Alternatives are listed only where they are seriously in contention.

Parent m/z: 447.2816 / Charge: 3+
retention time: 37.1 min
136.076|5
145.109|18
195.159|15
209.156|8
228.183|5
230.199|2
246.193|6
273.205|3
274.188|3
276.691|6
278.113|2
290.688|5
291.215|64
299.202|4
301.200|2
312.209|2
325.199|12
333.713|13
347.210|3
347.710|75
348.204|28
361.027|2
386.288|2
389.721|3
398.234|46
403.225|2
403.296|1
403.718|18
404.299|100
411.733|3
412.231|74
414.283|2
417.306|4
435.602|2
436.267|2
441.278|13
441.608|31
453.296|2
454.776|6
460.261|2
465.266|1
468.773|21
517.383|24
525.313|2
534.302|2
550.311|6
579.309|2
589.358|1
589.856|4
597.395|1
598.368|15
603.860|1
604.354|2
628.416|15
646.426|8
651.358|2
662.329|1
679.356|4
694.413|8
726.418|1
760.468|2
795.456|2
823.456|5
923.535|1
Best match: (itraq4)-K(itraq4)YNELLK(itraq4) - 99%
Modified residues: an iTRAQ 4-plex tag on the N-terminus, an iTRAQ 4-plex tag on K1 and an iTRAQ 4-plex tag on K7 | Elemental formula: C54[13C]9H106N13[15N]3O15 | Calculated monoisotopic mass: 1338.8237 Da | Precursor error: -0.5 ppm | Intensity explained: 71% | Backbone bonds with an ion: 6 of 6 | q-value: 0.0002 | Protein: Clusterin (CLU, P10909) | Residues: 340-346
What each peak is: 136.076 imm Y | 145.109 whole tag | 209.156 b1++ | 273.205 y1-H2O | 274.188 y1-NH3 | 278.113 internal-YN | 290.688 b2++ | 291.215 y1 | 347.710 b3++ | 386.288 y2-H2O | 403.225 b4-H2O++ | 403.718 b4-NH3++ | 404.299 y2 | 412.231 b4++ | 417.306 b1 | 441.278 p-H2O+++ | 441.608 p-NH3+++ | 460.261 b5-NH3++ | 468.773 b5++ | 517.383 y3 | 525.313 b6++ | 628.416 y4-H2O | 646.426 y4 | 694.413 b3 | 760.468 y5 | 795.456 a4 | 823.456 b4 | 923.535 y6

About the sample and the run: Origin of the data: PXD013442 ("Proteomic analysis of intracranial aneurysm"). In terms of species, the sample is from Homo sapiens. Sample conditions: material: brain vessel tissue; groups in itraq mix: control and three intracranial aneurysm subgroups (pooled). enzyme=trypsin. Instrument = LTQ Orbitrap; fragmentation = HCD.